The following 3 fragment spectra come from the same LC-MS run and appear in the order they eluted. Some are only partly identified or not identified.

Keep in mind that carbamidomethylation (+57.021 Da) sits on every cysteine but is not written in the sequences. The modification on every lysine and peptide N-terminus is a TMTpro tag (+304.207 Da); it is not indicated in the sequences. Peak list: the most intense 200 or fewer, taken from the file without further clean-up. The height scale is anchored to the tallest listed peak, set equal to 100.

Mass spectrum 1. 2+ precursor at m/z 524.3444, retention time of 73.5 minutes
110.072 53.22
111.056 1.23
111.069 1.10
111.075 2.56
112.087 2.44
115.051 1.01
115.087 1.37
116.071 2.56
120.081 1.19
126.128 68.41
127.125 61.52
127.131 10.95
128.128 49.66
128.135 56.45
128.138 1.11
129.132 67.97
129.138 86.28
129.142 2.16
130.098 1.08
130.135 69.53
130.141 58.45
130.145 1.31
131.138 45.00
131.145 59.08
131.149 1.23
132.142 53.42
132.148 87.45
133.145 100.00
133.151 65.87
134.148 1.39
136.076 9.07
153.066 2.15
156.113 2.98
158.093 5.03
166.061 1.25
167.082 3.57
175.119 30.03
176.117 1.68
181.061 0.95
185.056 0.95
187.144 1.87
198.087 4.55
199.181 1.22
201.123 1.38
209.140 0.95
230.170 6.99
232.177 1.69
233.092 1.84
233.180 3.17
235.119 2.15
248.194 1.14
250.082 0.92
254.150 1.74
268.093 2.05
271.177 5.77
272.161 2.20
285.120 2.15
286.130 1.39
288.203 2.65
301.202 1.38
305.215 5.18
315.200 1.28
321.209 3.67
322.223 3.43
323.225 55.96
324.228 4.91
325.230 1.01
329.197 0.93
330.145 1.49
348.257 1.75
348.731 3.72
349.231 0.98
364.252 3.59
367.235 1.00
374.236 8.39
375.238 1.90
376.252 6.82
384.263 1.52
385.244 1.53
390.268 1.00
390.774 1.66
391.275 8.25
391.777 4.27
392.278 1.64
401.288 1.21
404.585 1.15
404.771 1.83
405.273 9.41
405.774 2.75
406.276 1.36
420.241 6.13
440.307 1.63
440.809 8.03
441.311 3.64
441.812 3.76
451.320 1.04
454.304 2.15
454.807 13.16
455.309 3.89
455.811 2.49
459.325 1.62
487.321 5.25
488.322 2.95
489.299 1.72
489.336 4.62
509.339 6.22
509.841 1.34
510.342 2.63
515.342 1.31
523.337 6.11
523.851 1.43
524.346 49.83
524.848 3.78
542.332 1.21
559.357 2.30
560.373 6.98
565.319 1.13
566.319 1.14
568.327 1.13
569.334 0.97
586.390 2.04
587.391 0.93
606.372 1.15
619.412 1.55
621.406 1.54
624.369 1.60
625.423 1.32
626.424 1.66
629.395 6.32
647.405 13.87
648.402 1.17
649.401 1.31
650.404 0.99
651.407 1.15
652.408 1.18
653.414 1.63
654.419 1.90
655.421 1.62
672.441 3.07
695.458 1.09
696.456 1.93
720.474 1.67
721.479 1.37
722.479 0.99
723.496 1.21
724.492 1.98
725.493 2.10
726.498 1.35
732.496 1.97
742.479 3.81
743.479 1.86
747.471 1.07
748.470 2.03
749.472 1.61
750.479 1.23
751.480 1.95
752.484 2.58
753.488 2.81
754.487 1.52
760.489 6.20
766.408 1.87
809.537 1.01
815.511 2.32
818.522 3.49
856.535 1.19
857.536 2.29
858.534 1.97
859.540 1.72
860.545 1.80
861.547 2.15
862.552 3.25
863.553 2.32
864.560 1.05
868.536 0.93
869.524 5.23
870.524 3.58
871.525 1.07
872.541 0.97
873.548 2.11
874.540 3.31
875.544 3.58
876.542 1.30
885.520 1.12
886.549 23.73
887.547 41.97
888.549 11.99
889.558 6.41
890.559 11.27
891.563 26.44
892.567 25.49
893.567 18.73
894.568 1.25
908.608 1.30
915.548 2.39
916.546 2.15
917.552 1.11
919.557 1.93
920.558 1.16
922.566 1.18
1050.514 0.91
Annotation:
175.119,y1 +R
288.203,y2 +L
401.288,y3 +I
559.357,y5 +AS
672.441,y6 +L
376.252,b1 +A
489.336,b2 +L
560.373,b3 +A
647.405,b4 +S
760.489,b5 +I
158.093,y1-NH3
271.177,y2-NH3
384.263,y3-NH3
542.332,y5-NH3
629.395,b4-H2O
742.479,b5-H2O
348.257,a1
619.412,a4
732.496,a5
515.342,prec-H2O++
524.346,prec++
112.087,Imm-R-NH3
305.215,cleaved tag
126.128,tag reporter
127.125,tag reporter
127.131,tag reporter
128.128,tag reporter
128.135,tag reporter
128.138,tag reporter
129.132,tag reporter
129.138,tag reporter
129.142,tag reporter
130.135,tag reporter
130.141,tag reporter
130.145,tag reporter
131.138,tag reporter
131.145,tag reporter
131.149,tag reporter
132.142,tag reporter
132.148,tag reporter
133.145,tag reporter
133.151,tag reporter
134.148,tag reporter
524.848,prec++ isotope
743.479,b5-H2O isotope
Proposed peptide: ALASILR
Confidence: 55%
Runners-up: AIASLLR, 15%; ALASLIR, 15%; AIASILR, 15%
Observed mass: 1046.674 Da

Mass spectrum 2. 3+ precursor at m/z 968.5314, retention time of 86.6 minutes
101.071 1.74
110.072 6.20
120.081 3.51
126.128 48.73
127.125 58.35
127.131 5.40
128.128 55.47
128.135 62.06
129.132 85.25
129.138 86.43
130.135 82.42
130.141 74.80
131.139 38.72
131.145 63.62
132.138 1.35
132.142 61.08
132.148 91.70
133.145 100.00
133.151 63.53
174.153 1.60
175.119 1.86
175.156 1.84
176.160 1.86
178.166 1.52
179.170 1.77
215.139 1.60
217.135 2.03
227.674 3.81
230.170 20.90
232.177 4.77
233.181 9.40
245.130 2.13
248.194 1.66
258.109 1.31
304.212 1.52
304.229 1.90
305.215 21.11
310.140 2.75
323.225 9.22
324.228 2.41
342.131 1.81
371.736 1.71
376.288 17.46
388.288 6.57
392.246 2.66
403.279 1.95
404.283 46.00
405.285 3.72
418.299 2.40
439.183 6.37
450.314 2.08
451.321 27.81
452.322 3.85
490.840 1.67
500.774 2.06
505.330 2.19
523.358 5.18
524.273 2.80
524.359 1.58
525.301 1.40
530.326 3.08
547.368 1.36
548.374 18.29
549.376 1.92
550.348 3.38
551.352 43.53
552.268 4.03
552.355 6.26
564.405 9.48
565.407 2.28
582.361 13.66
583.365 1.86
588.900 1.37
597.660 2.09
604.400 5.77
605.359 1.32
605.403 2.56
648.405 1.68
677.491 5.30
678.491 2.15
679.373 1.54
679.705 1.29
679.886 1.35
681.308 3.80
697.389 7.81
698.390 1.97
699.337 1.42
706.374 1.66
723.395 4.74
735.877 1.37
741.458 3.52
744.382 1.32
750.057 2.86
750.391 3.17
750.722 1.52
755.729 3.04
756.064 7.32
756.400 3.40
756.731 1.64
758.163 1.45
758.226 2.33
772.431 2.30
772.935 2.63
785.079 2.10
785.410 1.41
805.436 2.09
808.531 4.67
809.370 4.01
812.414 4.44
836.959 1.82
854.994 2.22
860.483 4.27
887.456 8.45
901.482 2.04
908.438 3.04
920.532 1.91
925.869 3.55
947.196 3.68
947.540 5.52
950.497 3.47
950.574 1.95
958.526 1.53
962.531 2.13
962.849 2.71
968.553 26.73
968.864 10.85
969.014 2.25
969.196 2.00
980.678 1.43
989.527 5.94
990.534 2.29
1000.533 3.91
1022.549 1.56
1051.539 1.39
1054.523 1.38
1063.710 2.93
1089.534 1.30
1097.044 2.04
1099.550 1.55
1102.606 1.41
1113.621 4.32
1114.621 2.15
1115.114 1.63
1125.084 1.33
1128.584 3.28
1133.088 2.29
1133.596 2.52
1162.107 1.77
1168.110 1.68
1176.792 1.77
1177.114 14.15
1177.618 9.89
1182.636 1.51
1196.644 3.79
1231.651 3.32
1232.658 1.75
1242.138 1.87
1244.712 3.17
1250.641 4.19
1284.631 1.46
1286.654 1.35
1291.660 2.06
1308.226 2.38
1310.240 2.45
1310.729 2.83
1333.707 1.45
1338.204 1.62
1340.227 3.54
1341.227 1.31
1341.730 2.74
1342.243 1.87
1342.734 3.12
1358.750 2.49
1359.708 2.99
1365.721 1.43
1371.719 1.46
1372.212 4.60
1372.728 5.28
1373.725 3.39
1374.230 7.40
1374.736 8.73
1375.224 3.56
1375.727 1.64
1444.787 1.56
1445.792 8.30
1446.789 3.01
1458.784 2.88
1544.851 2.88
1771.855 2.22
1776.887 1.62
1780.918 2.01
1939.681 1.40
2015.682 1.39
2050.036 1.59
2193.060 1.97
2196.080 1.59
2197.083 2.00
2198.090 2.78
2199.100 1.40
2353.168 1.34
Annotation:
451.321,y1 +K
582.361,y2 +M
697.389,y3 +D
812.414,y4 +D
1244.712,y5 +K
1358.750,y6 +N
679.886,y6++
1445.792,y7 +S
723.395,y7++
1544.851,y8 +V
772.935,y8++
836.959,y9++ +Q
901.482,y10++ +E
1022.549,y12++ +EI
1128.584,y14++ +PD
1177.114,y15++ +P
785.079,y15+++
1250.641,y16++ +F
404.283,b1 +V
551.352,b2 +F
648.405,b3 +P
860.483,b5 +PD
989.527,b6 +E
1102.606,b7 +I
1231.651,b8 +E
1359.708,b9 +Q
1458.784,b10 +V
679.373,y3-H2O
1341.730,y6-NH3
1168.110,y15-H2O++
1242.138,y16-NH3++
376.288,a1
523.358,a2
962.531,prec-H2O+++
962.849,prec-NH3+++
217.135,int(FP-CO)
245.130,int(FP)
258.109,int(EQ)
310.140,int(PPD)
342.131,int(PDE)
439.183,int(PPDE)
552.268,int(PPDEI)
681.308,int(PPDEIE)
101.071,Imm-Q
120.081,Imm-F
305.215,cleaved tag
126.128,tag reporter
127.125,tag reporter
127.131,tag reporter
128.128,tag reporter
128.135,tag reporter
129.132,tag reporter
129.138,tag reporter
130.135,tag reporter
130.141,tag reporter
131.139,tag reporter
131.145,tag reporter
132.138,tag reporter
132.142,tag reporter
132.148,tag reporter
133.145,tag reporter
133.151,tag reporter
405.285,b1 isotope
452.322,y1 isotope
524.359,a2 isotope
552.355,b2 isotope
583.365,y2 isotope
698.390,y3 isotope
785.410,y15+++ isotope
990.534,b6 isotope
1177.618,y15++ isotope
1232.658,b8 isotope
1342.734,y6-NH3 isotope
1446.789,y7 isotope
Proposed peptide: VFPPDEIEQVSNKDDMK
Confidence: 99%
Share of listed intensity explained: 76% | Taxon: Homo sapiens | Observed mass: 2902.572 Da

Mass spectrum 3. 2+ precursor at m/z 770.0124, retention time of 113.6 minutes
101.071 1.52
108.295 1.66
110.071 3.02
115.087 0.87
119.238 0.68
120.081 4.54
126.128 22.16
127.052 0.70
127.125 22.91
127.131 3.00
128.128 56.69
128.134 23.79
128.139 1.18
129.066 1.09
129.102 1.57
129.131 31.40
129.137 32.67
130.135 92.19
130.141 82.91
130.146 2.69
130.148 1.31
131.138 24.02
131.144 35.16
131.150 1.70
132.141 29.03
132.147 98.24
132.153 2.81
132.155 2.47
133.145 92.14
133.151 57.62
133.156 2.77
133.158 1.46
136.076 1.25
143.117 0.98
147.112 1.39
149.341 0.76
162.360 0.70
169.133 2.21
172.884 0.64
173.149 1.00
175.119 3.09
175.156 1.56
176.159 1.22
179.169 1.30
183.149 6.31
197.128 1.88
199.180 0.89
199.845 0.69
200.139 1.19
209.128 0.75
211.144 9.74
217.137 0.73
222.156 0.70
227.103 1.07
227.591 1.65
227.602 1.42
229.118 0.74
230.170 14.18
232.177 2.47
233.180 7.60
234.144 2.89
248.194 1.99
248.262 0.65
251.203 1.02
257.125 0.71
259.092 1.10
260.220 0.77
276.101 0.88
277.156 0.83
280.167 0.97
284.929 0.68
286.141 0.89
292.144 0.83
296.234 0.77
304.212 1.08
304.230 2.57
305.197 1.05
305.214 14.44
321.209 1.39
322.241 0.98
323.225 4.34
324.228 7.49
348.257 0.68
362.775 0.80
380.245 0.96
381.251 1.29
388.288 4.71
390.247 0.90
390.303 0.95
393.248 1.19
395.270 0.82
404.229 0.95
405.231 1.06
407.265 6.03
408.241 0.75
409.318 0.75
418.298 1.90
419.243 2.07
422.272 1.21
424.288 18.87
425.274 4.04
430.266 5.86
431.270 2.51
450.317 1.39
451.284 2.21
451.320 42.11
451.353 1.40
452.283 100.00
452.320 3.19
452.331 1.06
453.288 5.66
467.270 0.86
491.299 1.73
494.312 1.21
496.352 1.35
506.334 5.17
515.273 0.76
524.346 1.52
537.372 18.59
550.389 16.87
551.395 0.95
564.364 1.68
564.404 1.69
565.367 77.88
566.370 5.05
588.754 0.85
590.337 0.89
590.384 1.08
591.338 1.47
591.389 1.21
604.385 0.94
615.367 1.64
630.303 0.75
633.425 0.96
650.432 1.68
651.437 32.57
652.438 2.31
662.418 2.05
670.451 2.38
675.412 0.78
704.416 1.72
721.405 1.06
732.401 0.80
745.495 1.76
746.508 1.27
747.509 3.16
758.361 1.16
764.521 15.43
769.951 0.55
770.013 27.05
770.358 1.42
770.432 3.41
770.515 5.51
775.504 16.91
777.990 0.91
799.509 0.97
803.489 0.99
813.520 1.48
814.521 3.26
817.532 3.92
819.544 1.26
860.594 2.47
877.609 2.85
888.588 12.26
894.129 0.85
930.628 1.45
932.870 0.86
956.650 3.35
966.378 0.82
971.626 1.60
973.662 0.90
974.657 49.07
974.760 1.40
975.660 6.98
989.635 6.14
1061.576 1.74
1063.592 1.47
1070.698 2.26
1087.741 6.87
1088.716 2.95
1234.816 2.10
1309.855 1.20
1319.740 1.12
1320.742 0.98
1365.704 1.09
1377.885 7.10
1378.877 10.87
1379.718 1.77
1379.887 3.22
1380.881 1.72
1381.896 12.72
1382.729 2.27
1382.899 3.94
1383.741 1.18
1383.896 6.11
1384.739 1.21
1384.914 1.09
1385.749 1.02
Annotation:
451.320,y1 +K
550.389,y2 +V
651.437,y3 +T
764.521,y4 +I
877.609,y5 +L
974.657,y6 +P
1087.741,y7 +I
452.283,b1 +F
565.367,b2 +I
662.418,b3 +P
775.504,b4 +L
888.588,b5 +I
989.635,b6 +T
633.425,y3-H2O
746.508,y4-H2O
956.650,y6-H2O
971.626,b6-H2O
1070.698,b7-H2O
424.288,a1
537.372,a2
747.509,a4
860.594,a5
770.013,prec++
183.149,int(IP-CO)
211.144,int(IP)
324.228,int(IPL)
425.274,int(PLIT)
524.346,int(PLITV)
120.081,Imm-F
305.214,cleaved tag
126.128,tag reporter
127.125,tag reporter
127.131,tag reporter
128.128,tag reporter
128.134,tag reporter
128.139,tag reporter
129.131,tag reporter
129.137,tag reporter
130.135,tag reporter
130.141,tag reporter
130.146,tag reporter
130.148,tag reporter
131.138,tag reporter
131.144,tag reporter
131.150,tag reporter
132.141,tag reporter
132.147,tag reporter
132.153,tag reporter
133.145,tag reporter
133.151,tag reporter
133.156,tag reporter
452.320,y1 isotope
453.288,b1 isotope
551.395,y2 isotope
566.370,b2 isotope
652.438,y3 isotope
770.515,prec++ isotope
975.660,y6 isotope
Proposed peptide: FIPLITVK
Confidence: 99%
Share of listed intensity explained: 83% | Taxon: Homo sapiens | Observed mass: 1538.010 Da

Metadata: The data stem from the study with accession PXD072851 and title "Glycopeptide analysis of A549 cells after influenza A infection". Sample conditions: organism: Homo sapiens; influenza A virus; strain: A549; material: cells; fraction: F13. The proteins had been digested by trypsin. Peptide fragmentation: HCD.